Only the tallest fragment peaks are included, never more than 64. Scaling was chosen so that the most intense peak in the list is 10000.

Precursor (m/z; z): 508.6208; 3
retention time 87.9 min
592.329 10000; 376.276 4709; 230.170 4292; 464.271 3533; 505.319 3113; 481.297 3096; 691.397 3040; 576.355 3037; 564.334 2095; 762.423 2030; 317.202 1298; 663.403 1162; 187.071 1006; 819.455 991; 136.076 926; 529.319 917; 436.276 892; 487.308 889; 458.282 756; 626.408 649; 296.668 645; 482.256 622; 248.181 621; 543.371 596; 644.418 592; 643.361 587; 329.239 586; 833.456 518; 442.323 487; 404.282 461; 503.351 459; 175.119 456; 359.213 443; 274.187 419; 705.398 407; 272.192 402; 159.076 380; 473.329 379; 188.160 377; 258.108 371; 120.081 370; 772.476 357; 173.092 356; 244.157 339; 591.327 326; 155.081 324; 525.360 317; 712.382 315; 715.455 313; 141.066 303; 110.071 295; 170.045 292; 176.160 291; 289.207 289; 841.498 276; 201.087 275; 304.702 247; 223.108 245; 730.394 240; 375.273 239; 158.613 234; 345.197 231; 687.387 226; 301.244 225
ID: [TMT6plex]-SFQVAGEAEK[TMT6plex] [near certain, 99%]
Modifications: a TMT 6/10/11-plex tag on the N-terminus and a TMT 6/10/11-plex tag on K10
Elemental formula: C62[13C]8H112N14[15N]2O21
Share of listed intensity explained: 70%
Order not fixed by the main ion series: A5-G6
Assigned peaks: 592.329: b3, 376.276: y1, 230.170: cleaved tag, 464.271: b2, 505.319: y2, 691.397: b4, 576.355: y3, 564.334: a3, 762.423: p^2, 317.202: b1, 663.403: a4, 187.071: GE internal, 819.455: b6, 436.276: a2, 487.308: y2-H2O, 833.456: y6, 705.398: y4, 159.076: GE-CO internal, 258.108: AGE internal, 120.081: F immonium, 173.092: EA-CO internal, 244.157: y2-H2O^2, 289.207: a1, 201.087: EA internal, 687.387: y4-H2O

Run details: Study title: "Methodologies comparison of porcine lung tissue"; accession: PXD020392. This sample is of Sus scrofa domesticus origin. Conditions of this sample: material: lung tissue; tmt mix: control and hydrogen sulfide inhalation lung samples; fraction: fraction 4. For digestion, trypsin was used. Instrument and fragmentation method: Orbitrap Fusion Lumos, HCD.